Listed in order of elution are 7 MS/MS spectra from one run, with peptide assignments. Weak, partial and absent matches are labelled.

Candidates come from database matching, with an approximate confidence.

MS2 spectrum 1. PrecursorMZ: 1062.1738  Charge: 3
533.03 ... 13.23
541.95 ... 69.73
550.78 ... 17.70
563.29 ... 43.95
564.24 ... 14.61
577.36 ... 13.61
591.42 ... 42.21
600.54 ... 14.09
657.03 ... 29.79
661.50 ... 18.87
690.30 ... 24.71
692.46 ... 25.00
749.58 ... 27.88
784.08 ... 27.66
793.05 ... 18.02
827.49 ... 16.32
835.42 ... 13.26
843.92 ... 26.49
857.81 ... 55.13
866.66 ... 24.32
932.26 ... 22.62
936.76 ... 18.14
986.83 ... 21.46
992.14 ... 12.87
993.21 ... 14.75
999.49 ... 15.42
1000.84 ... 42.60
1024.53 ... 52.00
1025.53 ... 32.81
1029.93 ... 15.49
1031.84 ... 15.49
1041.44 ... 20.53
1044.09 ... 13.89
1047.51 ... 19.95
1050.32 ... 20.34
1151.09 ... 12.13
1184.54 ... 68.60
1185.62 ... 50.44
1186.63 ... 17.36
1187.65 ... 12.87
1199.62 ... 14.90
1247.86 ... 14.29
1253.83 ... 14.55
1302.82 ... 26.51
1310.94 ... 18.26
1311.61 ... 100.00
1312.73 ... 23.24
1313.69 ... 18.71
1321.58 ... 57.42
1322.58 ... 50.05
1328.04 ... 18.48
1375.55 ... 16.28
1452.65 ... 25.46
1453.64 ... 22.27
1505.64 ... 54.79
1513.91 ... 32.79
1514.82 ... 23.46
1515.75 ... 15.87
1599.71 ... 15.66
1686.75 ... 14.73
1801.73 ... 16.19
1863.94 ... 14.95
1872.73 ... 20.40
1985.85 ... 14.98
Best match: [TMT6plex]-NSVC[Carbamidomethyl]HTATVIAN[Deamidated]SFMHC[Carbamidomethyl]GTTSDQFLR
Confidence: 85%
Other contenders: -
PTMs: a TMT 6/10/11-plex tag on the N-terminus, carbamidomethylation on C4, deamidation on N12 and carbamidomethylation on C17
Precursor mass error: +8.1 ppm
Share of listed intensity explained: 61%
Bond coverage: 17 of 25
Assignments: b8++ (550.78) | y4+ (563.29) | y4+ 13C (564.24) | b9++ (600.54) | b10++ (657.03) | y11++ (661.50) | b4+ (690.30) | b11++ (692.46) | b5+ (827.49) | y14++ (843.92) | y16++ (936.76) | b16-H2O++ (992.14) | b7+ (999.49) | b16++ (1000.84) | y9+ (1024.53) | y9+ 13C (1025.53) | b19-H2O++ (1151.09) | y10+ (1184.54) | y10+ 13C (1185.62) | b9+ (1199.62) | b22-H2O++ (1302.82) | b22++ (1311.61) | y11+ (1321.58) | y11+ 13C (1322.58) | y23++ (1328.04) | b23++ (1375.55) | y12+ (1452.65) | y12+ 13C (1453.64) | b25++ (1505.64) | y13+ (1599.71) | y14+ (1686.75) | y15+ (1801.73) | b15+ (1863.94) | y16+ (1872.73) | y17+ (1985.85)

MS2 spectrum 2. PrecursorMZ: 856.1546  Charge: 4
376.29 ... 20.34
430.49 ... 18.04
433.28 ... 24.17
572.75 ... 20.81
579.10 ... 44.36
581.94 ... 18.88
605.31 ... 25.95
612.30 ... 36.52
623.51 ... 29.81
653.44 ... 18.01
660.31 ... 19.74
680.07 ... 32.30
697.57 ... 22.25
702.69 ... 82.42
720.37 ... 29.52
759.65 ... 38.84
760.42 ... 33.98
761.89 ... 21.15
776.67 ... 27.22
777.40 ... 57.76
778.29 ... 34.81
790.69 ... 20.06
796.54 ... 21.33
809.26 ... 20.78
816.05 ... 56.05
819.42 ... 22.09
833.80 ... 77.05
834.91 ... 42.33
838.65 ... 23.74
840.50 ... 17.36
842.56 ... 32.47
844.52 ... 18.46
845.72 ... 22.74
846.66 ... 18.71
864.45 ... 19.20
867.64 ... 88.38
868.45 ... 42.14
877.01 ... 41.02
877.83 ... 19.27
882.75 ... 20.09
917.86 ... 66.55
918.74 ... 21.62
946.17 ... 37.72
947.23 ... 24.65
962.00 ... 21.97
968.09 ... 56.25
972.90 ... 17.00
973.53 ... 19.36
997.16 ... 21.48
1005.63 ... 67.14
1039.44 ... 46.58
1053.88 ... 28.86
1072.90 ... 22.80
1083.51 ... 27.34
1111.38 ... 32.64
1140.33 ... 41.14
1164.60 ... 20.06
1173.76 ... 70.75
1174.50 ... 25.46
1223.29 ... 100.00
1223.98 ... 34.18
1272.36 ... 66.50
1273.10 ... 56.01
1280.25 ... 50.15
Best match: [TMT6plex]-GHMVAGYAC[Carbamidomethyl]QVDFSPDMSYVISGDGN[Deamidated]GK[TMT6plex]
Confidence: 90%
Other contenders: -
PTMs: a TMT 6/10/11-plex tag on the N-terminus, carbamidomethylation on C9, deamidation on N26 and a TMT 6/10/11-plex tag on K28
Precursor mass error: +1.8 ppm
Share of listed intensity explained: 23%
Bond coverage: 10 of 27
Assignments: y1+ (376.29) | y2+ (433.28) | y4+ (605.31) | b11++ (702.69) | y5+ (720.37) | y6+ (777.40) | y6+ 13C (778.29) | y7+ (864.45) | b14++ (877.01) | b19-H2O++ (1164.60) | b19++ (1173.76) | b20++ (1223.29)

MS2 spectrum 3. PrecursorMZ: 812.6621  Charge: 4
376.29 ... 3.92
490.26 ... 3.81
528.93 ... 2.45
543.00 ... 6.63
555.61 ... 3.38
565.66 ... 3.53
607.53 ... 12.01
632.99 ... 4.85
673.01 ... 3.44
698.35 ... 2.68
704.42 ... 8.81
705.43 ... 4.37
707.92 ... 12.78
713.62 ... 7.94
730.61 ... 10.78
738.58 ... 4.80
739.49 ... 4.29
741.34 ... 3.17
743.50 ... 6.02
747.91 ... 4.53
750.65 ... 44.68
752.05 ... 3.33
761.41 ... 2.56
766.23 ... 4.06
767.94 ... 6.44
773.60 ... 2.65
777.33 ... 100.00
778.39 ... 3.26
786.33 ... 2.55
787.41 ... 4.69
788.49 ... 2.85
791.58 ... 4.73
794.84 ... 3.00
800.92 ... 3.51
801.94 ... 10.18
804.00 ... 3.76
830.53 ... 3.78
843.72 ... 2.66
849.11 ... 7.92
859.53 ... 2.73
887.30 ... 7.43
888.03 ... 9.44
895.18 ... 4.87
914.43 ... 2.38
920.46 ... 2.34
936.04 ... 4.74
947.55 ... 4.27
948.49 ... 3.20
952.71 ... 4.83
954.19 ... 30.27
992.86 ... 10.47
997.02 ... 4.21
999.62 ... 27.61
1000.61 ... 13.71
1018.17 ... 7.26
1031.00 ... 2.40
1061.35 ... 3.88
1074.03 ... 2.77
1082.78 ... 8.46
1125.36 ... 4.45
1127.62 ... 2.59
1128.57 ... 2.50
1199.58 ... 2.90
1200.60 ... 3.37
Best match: [TMT6plex]-FIVDGWHEMDAENPLHQPS[Formyl]PSLNK[TMT6plex]
Confidence: 80%
Other contenders: [TMT6plex]-FIVDGWHEMDAENPLHQPSPS[Formyl]LNK[TMT6plex] [10%]
The doubt is over which residue is modified.
Assignments (first sequence): y1+ (376.29) | b8++ (607.53) | b4+ (704.42) | b4+ 13C (705.43) | b16+++ (707.92) | b10++ (730.61) | b17+++ (750.65) | b5+ (761.41) | y5+ (787.41) | y5+ 13C (788.49) | y13++ (859.53) | y14++ (895.18) | b14++ (936.04) | b6+ (947.55) | b6+ 13C (948.49) | b15++ (992.86) | y7+ (999.62) | y7+ 13C (1000.61) | y16++ (1018.17) | y17++ (1082.78) | y8+ (1127.62)

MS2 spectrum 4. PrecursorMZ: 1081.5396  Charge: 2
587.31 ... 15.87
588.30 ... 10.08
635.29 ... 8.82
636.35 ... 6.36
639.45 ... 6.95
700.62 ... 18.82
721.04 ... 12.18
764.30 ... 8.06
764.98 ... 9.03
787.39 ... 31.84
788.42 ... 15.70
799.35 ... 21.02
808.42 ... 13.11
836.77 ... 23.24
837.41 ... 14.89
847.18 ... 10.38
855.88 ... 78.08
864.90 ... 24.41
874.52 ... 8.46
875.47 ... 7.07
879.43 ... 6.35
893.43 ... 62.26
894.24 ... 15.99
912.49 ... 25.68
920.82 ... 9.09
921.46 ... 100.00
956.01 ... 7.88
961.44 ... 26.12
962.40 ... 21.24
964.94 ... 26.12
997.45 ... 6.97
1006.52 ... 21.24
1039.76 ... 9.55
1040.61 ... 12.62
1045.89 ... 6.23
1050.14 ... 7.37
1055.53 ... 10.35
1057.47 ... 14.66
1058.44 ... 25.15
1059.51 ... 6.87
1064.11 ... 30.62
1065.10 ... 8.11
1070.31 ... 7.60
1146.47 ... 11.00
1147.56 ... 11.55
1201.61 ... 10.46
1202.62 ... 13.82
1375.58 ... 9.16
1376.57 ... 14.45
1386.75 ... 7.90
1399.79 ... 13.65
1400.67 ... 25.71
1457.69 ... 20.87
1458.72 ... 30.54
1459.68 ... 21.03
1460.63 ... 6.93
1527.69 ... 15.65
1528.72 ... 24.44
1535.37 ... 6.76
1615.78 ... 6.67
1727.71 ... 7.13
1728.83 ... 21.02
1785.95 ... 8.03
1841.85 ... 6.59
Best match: [TMT6plex]-LEDAESSNPNLQSLLSTD
Confidence: 90%
Other contenders: -
PTMs: a TMT 6/10/11-plex tag on the N-terminus
Precursor mass error: +2.6 ppm
Share of listed intensity explained: 19%
Bond coverage: 7 of 17
Peptide ends: one end was not made by the enzyme
Assignments: b3+ (587.31) | y6+ (635.29) | b5+ (787.39) | b5+ 13C (788.42) | b6+ (874.52) | b7+ (961.44) | b8-H2O+ (1057.47) | b8-NH3+ (1058.44) | b8-NH3+ 13C (1059.51) | y11+ (1201.61) | y13+ (1375.58) | b11+ (1399.79) | b12+ (1527.69) | b14+ (1727.71)

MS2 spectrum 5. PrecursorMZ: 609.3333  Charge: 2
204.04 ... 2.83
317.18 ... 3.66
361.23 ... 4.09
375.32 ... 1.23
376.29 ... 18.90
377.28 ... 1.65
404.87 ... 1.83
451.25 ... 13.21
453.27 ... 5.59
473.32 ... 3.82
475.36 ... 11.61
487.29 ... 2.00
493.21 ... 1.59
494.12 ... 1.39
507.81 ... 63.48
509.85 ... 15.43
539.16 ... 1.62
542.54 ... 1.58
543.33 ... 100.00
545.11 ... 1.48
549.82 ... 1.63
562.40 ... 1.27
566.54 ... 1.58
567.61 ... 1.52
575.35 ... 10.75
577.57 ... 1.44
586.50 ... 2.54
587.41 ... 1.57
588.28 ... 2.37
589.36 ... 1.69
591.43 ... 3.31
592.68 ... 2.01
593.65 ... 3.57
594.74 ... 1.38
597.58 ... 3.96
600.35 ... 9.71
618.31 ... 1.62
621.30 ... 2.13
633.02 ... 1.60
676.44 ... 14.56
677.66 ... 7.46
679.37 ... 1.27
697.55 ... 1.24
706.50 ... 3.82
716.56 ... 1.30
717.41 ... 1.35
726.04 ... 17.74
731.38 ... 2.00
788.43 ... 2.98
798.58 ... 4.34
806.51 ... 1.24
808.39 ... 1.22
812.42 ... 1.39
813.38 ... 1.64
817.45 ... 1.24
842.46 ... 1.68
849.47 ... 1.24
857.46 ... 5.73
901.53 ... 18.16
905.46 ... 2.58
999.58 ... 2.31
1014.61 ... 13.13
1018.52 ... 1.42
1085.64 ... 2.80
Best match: [TMT6plex]-MPC[Carbamidomethyl]LGLLAN
Confidence: 90%
Other contenders: -
PTMs: a TMT 6/10/11-plex tag on the N-terminus and carbamidomethylation on C3
Precursor mass error: +0.8 ppm
Share of listed intensity explained: 13%
Bond coverage: 5 of 8
Peptide ends: one end was not made by the enzyme
Assignments: y2+ (204.04) | y3+ (317.18) | b1+ (361.23) | b5+ (788.43) | y8+ (857.46) | b6+ (901.53) | b7+ (1014.61) | b8+ (1085.64)

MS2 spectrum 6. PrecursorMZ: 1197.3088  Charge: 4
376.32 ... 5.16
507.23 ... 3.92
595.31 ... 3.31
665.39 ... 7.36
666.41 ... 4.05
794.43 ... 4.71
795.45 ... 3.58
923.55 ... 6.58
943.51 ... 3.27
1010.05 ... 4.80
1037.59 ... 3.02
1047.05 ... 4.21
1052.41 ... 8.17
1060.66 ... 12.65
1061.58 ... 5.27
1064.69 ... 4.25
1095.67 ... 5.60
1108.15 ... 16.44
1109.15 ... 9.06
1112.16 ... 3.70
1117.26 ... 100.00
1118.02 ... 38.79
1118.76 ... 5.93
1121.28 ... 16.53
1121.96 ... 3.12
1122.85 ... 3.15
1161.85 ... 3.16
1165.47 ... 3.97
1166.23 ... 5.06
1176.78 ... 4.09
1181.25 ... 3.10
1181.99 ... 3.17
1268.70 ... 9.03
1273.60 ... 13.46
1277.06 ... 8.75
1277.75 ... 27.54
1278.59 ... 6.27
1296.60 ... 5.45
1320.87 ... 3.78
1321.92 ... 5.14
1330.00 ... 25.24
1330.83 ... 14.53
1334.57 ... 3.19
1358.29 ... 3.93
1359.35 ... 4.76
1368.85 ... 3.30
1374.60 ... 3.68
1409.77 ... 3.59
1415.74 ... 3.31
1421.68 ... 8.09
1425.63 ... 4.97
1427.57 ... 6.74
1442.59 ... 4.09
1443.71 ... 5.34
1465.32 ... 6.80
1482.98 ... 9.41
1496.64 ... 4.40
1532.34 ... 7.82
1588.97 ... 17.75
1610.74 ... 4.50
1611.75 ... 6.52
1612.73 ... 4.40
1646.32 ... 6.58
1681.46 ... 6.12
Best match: [TMT6plex]-VASTMTDGANTMIEHDDTLPSQ[Deamidated]LGTM[Oxidation]VINAEDEEEEGTMK[TMT6plex]
Confidence: 60%
Other contenders: [TMT6plex]-VASTMTDGANTMIEHDDTLPSQLGTM[Oxidation]VINAEDEEEEGTMK[TMT6plex] with an M+1 precursor [15%]; [TMT6plex]-VASTMTDGAN[Deamidated]TMIEHDDTLPSQLGTM[Oxidation]VINAEDEEEEGTMK[TMT6plex] [10%]; [TMT6plex]-VASTMTDGANTMIEHDDTLPSQLGTM[Oxidation]VIN[Deamidated]AEDEEEEGTMK[TMT6plex] [5%]
Assignments (first sequence): y1+ (376.32) | y2+ (507.23) | y4+ (665.39) | y4+ 13C (666.41) | y5+ (794.43) | y6+ (923.55) | b17++ (1010.05) | y7+ (1052.41) | b18++ (1060.66) | y17++ (1064.69) | b19-H2O++ (1108.15) | b19++ (1117.26) | y18++ (1121.28) | b20++ (1165.47) | y21-H2O++ (1268.70) | b22++ (1273.60) | y21++ (1277.75) | y9+ (1296.60) | b23++ (1330.00) | b12+ (1409.77) | y10+ (1425.63) | b26++ (1482.98) | y11+ (1496.64) | b27++ (1532.34) | b28++ (1588.97) | y12+ (1610.74) | b30++ (1681.46)

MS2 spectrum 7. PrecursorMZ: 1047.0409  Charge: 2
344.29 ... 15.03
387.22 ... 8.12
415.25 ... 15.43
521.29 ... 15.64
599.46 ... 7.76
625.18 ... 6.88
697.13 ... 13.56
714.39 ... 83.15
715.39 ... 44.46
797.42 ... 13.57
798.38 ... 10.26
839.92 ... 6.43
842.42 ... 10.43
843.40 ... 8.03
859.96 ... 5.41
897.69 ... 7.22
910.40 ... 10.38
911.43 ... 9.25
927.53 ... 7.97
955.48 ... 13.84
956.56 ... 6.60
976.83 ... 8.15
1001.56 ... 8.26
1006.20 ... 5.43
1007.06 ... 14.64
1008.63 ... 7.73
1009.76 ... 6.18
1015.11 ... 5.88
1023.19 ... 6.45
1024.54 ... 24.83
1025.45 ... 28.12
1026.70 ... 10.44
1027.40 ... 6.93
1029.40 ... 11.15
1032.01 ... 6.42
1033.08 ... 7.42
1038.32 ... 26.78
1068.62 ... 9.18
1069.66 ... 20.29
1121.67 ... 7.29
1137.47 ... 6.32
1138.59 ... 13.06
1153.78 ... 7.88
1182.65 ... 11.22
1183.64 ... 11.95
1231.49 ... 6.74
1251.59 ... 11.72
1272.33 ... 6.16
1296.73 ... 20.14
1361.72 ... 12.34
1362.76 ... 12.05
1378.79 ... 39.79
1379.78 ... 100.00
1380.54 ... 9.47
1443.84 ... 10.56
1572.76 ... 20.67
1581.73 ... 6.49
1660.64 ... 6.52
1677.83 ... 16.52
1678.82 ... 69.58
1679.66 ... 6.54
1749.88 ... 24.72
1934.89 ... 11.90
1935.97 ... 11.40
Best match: [TMT6plex]-NAPSDQLIN[Deamidated]IFESC[Carbamidomethyl]VR
Confidence: 90%
Other contenders: -
PTMs: a TMT 6/10/11-plex tag on the N-terminus, deamidation on N9 and carbamidomethylation on C14
Precursor mass error: +10.1 ppm
Share of listed intensity explained: 65%
Bond coverage: 12 of 15
Assignments: b1+ (344.29) | a2+ (387.22) | b2+ (415.25) | y4+ (521.29) | b4+ (599.46) | b5+ (714.39) | b5+ 13C (715.39) | y6+ (797.42) | y14++ (839.92) | b6+ (842.42) | y7+ (910.40) | a7+ (927.53) | b7+ (955.48) | b7+ 13C (956.56) | y8+ (1025.45) | parent-H2O++ (1038.32) | b8+ (1068.62) | y9-NH3+ (1121.67) | y9+ (1138.59) | b9+ (1183.64) | y10+ (1251.59) | b10+ (1296.73) | y11-H2O+ (1361.72) | y11-H2O+ 13C (1362.76) | y11+ (1379.78) | b11+ (1443.84) | b12+ (1572.76) | y13+ (1581.73) | y14+ (1678.82) | y14+ 13C (1679.66) | y15+ (1749.88)

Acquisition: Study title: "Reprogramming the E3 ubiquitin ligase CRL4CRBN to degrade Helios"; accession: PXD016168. Source organism: Homo sapiens. The sample: run type: fraction series; strain: Jurkat; material: cells; health: T-cell acute lymphoblastic leukemia cell line; time: 4 hours; tmt channels: vehicle (DMSO) x3, ALV1 1 µM, ALV2 1 µM; fraction: 3. The digest was prepared with trypsin. Instrument: Orbitrap Fusion Lumos, CID. Fragments were measured at unit resolution, so match them within 0.5 m/z.